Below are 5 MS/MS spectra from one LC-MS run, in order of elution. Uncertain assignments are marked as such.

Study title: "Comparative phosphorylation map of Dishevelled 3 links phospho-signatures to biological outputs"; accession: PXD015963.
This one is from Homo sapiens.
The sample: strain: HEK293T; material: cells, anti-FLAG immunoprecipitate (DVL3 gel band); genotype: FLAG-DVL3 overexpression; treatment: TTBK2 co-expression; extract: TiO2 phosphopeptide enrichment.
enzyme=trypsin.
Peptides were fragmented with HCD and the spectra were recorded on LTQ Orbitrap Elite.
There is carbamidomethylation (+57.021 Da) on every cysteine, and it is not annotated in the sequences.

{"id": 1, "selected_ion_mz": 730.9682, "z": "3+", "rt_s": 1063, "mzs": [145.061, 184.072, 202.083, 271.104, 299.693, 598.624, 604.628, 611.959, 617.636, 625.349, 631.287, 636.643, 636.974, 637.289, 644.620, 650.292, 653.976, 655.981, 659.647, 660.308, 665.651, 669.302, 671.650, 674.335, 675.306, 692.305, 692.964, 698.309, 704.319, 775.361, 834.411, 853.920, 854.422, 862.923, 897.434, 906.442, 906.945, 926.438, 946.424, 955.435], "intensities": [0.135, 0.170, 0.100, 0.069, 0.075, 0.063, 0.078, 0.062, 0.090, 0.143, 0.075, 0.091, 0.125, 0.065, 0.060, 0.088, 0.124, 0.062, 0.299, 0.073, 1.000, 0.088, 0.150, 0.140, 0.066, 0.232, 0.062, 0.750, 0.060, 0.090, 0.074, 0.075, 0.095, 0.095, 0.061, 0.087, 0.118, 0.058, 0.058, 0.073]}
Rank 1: SGGS[Phospho]GSESDHTTRSS[Phospho]LRGPR - less likely, 25%; else SGGS[Phospho]GSESDHTTRS[Phospho]SLRGPR - less likely, 15%; else SGGS[Phospho]GSESDHT[Phospho]TRSSLRGPR - less likely, 10%; else SGGS[Phospho]GSESDHTT[Phospho]RSSLRGPR - less likely, 10%
Peaks accounted for for the first candidate: y5 2+ at 299.693, y11 2+ at 674.335, y13 2+ at 775.361, b2 at 145.061, b3 at 202.083, y11-H3PO4 2+ at 625.349, y16-H3PO4 2+ at 862.923, y17-H3PO4 2+ at 946.424, b3-H2O at 184.072, b4-H3PO4 at 271.104, precursor-H3PO4 3+ at 698.309

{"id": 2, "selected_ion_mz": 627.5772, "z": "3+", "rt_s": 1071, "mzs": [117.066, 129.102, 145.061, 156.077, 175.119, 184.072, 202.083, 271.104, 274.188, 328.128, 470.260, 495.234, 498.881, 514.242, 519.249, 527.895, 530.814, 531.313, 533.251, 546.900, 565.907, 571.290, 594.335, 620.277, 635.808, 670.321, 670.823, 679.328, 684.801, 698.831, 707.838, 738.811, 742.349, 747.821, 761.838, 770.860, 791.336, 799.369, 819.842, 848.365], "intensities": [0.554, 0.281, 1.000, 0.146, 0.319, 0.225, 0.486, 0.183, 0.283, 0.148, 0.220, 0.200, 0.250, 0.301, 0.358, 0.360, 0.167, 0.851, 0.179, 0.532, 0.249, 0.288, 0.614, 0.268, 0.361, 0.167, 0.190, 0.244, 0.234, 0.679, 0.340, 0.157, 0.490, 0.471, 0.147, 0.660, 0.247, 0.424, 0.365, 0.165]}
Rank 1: SGGS[Phospho]GSESDHTTRS[Phospho]SLR - less likely, 25%; else SGGS[Phospho]GSESDHTTRSS[Phospho]LR - less likely, 20%; else SGGS[Phospho]GSESDHTT[Phospho]RSSLR - less likely, 15%; else SGGS[Phospho]GSESDHT[Phospho]TRSSLR - less likely, 15%
Peaks accounted for for the first candidate: y1 at 175.119, y8 2+ at 519.249, y10 2+ at 620.277, y11 2+ at 684.801, b2 at 145.061, b3 at 202.083, y8-H3PO4 2+ at 470.260, y10-H3PO4 2+ at 571.290, y11-H3PO4 2+ at 635.808, y12-H3PO4 2+ at 679.328, y13-H3PO4 2+ at 707.838, y13-H2O 2+ at 747.821, y14-H3PO4 2+ at 791.336, y15-H3PO4 2+ at 819.842, y16-H3PO4 2+ at 848.365, b3-H2O at 184.072, b4-H3PO4 at 271.104, b5-H3PO4 at 328.128, a2 at 117.066

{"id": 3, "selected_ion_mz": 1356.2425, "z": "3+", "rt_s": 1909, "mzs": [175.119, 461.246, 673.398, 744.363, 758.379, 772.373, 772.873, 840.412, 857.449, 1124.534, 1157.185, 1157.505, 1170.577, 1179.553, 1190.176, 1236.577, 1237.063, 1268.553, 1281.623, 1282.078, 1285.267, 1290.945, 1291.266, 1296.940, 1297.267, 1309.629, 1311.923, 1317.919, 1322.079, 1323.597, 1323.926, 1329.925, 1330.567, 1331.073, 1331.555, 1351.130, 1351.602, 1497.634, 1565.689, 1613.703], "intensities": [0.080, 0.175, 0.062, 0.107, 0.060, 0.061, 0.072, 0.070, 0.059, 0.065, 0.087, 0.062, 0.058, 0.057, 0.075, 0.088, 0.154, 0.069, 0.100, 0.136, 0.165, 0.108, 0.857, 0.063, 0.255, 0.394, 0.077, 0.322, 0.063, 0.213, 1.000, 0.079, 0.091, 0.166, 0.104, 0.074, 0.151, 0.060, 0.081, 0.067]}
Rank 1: TGGIGDSRPPSFHPHAGGGSQENLDNDT[Phospho]ETDS[Phospho]LVSAQR - about even, 45%; else TGGIGDSRPPSFHPHAGGGSQENLDNDTET[Phospho]DS[Phospho]LVSAQR - about even, 40%
Organism: Homo sapiens
Peaks accounted for for the first candidate: y1 at 175.119, y4 at 461.246, y6 at 673.398, b8 at 744.363, b13 at 1309.629, b15 2+ at 772.373, b25 2+ at 1236.577, y8-H3PO4 at 857.449, y11-H3PO4 at 1268.553, y13-H3PO4 at 1497.634, y25-H3PO4 2+ at 1330.567, precursor-H3PO4 3+ at 1323.597, b15 2+ M+1 at 772.873, y25-H3PO4 2+ M+1 at 1331.073

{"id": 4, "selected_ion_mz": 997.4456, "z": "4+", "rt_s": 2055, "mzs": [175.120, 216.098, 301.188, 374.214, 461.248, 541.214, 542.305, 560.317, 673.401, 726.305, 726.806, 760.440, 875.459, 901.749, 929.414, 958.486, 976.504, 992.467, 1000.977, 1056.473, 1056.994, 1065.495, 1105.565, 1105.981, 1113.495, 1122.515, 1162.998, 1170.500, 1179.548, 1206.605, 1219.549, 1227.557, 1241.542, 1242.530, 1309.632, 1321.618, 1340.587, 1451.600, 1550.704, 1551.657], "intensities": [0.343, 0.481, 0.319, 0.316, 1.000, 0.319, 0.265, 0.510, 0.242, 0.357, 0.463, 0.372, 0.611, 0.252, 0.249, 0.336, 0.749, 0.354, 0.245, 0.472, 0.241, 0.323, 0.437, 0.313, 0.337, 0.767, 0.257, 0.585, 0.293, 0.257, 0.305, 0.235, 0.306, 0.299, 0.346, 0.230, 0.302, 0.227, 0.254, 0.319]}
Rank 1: TGGIGDSRPPSFHPHAGGGS[Phospho]QENLDNDTETDSLVSAQR - about even, 55%; else TGGIGDSRPPSFHPHAGGGSQENLDNDT[Phospho]ETDSLVSAQR - less likely, 15%; else TGGIGDS[Phospho]RPPSFHPHAGGGSQENLDNDTETDSLVSAQR - less likely, 5%; else TGGIGDSRPPS[Phospho]FHPHAGGGSQENLDNDTETDSLVSAQR - less likely, 5%
Organism: Homo sapiens
Peaks accounted for for the first candidate: y1 at 175.120, y3 at 374.214, y4 at 461.248, y5 at 560.317, y6 at 673.401, y7 at 760.440, y8 at 875.459, y9 at 976.504, y10 at 1105.565, y11 at 1206.605, y12 at 1321.618, y14 at 1550.704, b3 at 216.098, b13 at 1309.632, y5-H2O at 542.305, y9-H2O at 958.486, b22-H3PO4 2+ at 1056.473, b23-H3PO4 2+ at 1113.495, b25-H3PO4 2+ at 1227.557

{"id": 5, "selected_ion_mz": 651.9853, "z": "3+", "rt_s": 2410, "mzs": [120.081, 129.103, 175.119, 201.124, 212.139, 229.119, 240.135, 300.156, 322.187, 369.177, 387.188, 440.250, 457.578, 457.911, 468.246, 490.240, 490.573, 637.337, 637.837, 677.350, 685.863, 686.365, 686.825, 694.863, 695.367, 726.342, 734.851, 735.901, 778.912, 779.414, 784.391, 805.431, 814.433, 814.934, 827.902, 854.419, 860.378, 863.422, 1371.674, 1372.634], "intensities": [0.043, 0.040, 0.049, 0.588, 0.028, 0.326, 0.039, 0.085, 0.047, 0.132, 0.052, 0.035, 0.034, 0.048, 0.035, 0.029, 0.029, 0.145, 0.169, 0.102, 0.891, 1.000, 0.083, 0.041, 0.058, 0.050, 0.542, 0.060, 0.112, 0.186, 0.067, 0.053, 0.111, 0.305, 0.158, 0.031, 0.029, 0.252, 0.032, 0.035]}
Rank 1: DLASVPPELTASRQS[Phospho]FR - about even, 55%; else DLASVPPELTAS[Phospho]RQSFR - about even, 40%
Organism: Homo sapiens
Peaks accounted for for the first candidate: y1 at 175.119, y2 at 322.187, y6 at 860.378, y12 2+ at 734.851, y13 2+ at 784.391, y14 2+ at 827.902, y15 2+ at 863.422, b2 at 229.119, b3 at 300.156, b4 at 387.188, y11-H3PO4 2+ at 637.337, y12-H3PO4 2+ at 685.863, y12-NH3 2+ at 726.342, y14-H3PO4 2+ at 778.912, y15-H3PO4 2+ at 814.433, y15-H2O 2+ at 854.419, b4-H2O at 369.177, b5-H2O at 468.246, a2 at 201.124, imm F at 120.081, y11-H3PO4 2+ M+1 at 637.837, y12-H3PO4 2+ M+1 at 686.365, y14-H3PO4 2+ M+1 at 779.414